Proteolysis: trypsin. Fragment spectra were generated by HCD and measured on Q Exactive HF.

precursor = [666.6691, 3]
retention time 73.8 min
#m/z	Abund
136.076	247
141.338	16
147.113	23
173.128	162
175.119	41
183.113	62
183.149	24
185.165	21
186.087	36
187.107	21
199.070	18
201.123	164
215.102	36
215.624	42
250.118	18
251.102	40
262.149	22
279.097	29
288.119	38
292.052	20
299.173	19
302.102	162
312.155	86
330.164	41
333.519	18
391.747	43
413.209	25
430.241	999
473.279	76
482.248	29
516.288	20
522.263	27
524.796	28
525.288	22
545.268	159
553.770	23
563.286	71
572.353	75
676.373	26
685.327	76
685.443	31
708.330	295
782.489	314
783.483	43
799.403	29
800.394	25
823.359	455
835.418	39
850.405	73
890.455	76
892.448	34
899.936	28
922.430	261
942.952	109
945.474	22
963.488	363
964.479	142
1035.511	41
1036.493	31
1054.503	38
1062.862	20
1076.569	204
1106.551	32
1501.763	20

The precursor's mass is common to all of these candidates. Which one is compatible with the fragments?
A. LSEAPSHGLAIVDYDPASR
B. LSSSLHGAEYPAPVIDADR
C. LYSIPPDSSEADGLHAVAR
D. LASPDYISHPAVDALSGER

Result: A, LSEAPSHGLAIVDYDPASR. b and y ions matched: 18 for A, 3 for B, 3 for C and 2 for D.

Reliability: high
Assigned peaks: 430.241 -> y4, 823.359 -> y7, 963.488 -> b10, 708.330 -> y6, 922.430 -> y8, 136.076 -> imm(Y), 1076.569 -> b11, 201.123 -> b2, 173.128 -> a2, 545.268 -> y5, 942.952 -> y18^2+, 312.155 -> b3-H2O, 183.113 -> b2-H2O, 215.624 -> y4^2+, 1035.511 -> y9, 330.164 -> b3, 175.119 -> y1, 251.102 -> int DY-CO, 288.119 -> int SEA, 215.102 -> int VD, 892.448 -> b9, 1106.551 -> y10, 279.097 -> int DY, 482.248 -> b10^2+, 799.403 -> y15^2+, 413.209 -> y4-NH3, 945.474 -> b10-H2O, 262.149 -> y2, 187.107 -> int VD-CO